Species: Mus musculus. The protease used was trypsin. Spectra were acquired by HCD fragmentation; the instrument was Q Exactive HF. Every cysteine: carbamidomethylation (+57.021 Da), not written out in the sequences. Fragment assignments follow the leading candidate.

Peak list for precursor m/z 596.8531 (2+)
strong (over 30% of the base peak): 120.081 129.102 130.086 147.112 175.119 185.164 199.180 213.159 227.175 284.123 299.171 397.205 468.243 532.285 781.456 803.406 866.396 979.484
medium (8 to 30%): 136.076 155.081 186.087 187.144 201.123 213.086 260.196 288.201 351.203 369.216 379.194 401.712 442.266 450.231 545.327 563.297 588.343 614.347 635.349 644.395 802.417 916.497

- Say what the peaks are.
  147.11 is y1; 260.20 is y2; 545.33 is y5; 644.40 is y6; 781.46 is y7; 186.09 is b2; 299.17 is b3; 129.10 is y1-18; 130.09 is y1-17; 532.29 is b5-17; 802.42 is b8-18; 803.41 is b8-17; 401.71 is b8-18^2; 588.34 is prec-17^2

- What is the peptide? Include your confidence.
  QGLLHVGDIIK, probability 99%